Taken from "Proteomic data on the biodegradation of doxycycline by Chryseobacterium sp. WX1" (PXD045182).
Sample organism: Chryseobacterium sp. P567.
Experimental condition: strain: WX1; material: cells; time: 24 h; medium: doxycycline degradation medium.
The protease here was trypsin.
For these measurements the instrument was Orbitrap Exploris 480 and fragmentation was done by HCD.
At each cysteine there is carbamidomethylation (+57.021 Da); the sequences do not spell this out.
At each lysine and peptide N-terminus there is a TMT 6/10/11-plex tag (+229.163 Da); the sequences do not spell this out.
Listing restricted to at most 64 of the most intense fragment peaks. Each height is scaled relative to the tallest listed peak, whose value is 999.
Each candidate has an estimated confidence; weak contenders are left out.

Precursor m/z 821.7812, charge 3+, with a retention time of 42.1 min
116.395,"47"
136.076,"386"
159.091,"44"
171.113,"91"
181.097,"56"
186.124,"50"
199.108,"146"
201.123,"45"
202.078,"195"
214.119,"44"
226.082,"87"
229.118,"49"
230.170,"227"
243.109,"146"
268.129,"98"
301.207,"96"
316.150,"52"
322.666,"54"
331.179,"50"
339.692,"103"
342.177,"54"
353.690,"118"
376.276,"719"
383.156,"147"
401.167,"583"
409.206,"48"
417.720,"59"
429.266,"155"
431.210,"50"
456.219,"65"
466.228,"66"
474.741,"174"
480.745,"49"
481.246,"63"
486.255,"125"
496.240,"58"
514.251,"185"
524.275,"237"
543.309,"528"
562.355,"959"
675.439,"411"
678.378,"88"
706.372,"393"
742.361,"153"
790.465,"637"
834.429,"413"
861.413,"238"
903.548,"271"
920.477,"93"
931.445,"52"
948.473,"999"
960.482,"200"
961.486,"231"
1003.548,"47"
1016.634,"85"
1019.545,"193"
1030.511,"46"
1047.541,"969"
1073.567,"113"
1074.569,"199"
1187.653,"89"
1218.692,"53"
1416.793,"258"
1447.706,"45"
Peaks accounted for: 136.076 immonium Y; 159.091 immonium W; 171.113 PT-28 internal; 181.097 PT-18 internal; 186.124 NV-28 internal; 199.108 PT internal; 201.123 DL-28 internal; 214.119 NV internal; 229.118 DL internal; 230.170 whole tag; 243.109 QN internal; 301.207 b1; 316.150 SDL internal; 342.177 QNV internal; 376.276 y1; 401.167 PTSD internal; 429.266 b2; 514.251 PTSDL internal; 543.309 b3; 562.355 y2; 675.439 y3; 678.378 a4; 706.372 b4; 790.465 y4; 834.429 b5; 903.548 y5; 920.477 a6; 931.445 b6-17; 948.473 b6; 1016.634 y6; 1019.545 a7; 1030.511 b7-17; 1047.541 b7; 1218.692 y8; 1416.793 y10; 1447.706 b11
Top hit: AQNYQNVPTSDLIN[Deamidated]LWK
Estimated confidence: 0.99
Modified residues: deamidation on N14 | Calculated mass: 2462.3211 Da | Mass error: +0.3 ppm | Intensity explained: 75% | Cleavages seen: 14 of 16 | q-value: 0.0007 | Precursor neutral mass: 2462.322 Da